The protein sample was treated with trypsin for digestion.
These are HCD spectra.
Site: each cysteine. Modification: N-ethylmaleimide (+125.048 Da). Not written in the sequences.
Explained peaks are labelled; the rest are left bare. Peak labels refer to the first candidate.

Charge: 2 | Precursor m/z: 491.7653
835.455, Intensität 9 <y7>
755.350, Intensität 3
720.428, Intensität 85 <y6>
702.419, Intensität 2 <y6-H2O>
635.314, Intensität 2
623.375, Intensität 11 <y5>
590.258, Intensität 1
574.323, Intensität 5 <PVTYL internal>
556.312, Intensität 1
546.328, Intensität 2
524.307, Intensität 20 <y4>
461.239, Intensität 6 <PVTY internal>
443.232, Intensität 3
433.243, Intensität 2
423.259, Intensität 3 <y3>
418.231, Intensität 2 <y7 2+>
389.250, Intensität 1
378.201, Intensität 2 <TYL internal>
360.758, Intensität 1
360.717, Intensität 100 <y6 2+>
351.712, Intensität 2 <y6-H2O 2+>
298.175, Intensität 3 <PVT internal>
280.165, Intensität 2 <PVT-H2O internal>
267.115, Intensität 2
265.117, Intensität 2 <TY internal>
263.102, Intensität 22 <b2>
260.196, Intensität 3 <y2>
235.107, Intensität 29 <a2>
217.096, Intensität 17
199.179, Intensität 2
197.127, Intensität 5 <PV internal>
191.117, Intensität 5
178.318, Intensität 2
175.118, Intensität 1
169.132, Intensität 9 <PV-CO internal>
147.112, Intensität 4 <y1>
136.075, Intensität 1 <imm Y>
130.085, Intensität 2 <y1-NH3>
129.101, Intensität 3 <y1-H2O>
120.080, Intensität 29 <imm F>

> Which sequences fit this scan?
FDPVTYLK
Estimated confidence: high

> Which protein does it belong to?
RHTO0S04e00848g1_1 (RHTO0S_04e00848g, A0A061ANA7, Rhodotorula toruloides), residues 332 to 339; the same sequence is also encoded elsewhere (other genes: 2).